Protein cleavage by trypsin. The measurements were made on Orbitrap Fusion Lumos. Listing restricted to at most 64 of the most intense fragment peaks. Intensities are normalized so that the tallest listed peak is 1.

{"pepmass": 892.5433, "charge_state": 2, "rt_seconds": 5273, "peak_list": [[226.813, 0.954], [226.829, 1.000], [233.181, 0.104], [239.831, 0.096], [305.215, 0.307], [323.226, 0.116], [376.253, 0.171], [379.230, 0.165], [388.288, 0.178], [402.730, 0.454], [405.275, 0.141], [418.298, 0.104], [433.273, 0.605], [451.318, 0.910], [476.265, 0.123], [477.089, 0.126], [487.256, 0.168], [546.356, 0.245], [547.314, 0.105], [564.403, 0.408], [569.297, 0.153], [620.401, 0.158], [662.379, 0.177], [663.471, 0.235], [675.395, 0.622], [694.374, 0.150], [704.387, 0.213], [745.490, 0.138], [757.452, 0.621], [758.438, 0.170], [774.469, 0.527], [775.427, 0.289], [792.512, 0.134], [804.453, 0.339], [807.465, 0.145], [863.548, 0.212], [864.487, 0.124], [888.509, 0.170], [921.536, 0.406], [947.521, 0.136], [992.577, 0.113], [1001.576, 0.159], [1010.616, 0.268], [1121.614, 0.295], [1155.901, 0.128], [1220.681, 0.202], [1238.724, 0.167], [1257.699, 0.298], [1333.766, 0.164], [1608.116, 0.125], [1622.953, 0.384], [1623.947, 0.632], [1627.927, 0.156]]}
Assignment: (tmtpro)-QLEVFAEVLK(tmtpro)
Confidence in the match: 99%
PTMs: a TMTpro tag on the N-terminus and a TMTpro tag on K10
Chemical formula: C71[13C]14H140N14[15N]4O22
Monoisotopic mass: 1783.0741 Da
Bonds covered: 9 of 9
Annotated peaks:
451.318,y1
564.403,y2
663.471,y3
792.512,y4
863.548,y5
1010.616,y6
1238.724,y8
433.273,b1
546.356,b2
675.395,b3
774.469,b4
921.536,b5
992.577,b6
1121.614,b7
1220.681,b8
1333.766,b9
405.275,a1
305.215,whole tag